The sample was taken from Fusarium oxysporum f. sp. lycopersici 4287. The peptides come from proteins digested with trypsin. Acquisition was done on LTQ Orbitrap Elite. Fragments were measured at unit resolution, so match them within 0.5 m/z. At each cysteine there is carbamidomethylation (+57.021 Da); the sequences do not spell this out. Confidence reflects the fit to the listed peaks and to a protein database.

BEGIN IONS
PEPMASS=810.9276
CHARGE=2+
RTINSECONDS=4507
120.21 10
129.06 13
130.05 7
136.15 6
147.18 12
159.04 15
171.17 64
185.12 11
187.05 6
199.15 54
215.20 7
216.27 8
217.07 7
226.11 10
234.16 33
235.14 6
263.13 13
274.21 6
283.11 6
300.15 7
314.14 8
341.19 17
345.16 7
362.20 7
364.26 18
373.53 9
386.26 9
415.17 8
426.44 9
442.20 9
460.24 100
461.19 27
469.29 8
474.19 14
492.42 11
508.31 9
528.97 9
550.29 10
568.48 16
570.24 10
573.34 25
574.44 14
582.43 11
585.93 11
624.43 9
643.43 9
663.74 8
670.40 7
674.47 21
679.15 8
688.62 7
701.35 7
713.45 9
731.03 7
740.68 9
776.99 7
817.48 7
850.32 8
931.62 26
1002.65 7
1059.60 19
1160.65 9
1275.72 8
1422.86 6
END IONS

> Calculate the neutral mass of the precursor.
1619.841 Da, the result of (m/z minus 1.00728) times 2.

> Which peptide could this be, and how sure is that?
VVFDTGASGITLPESK
Assignment confidence: 0.99

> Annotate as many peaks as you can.
147.18 = y1; 234.16 = y2; 460.24 = y4; 573.34 = y5; 674.47 = y6; 931.62 = y9; 1002.65 = y10; 1059.60 = y11; 1160.65 = y12; 1275.72 = y13; 1422.86 = y14; 199.15 = b2; 129.06 = y1-H2O; 216.27 = y2-H2O; 345.16 = y3-H2O; 442.20 = y4-H2O; 817.48 = b9-NH3; 171.17 = a2; 120.21 = F immonium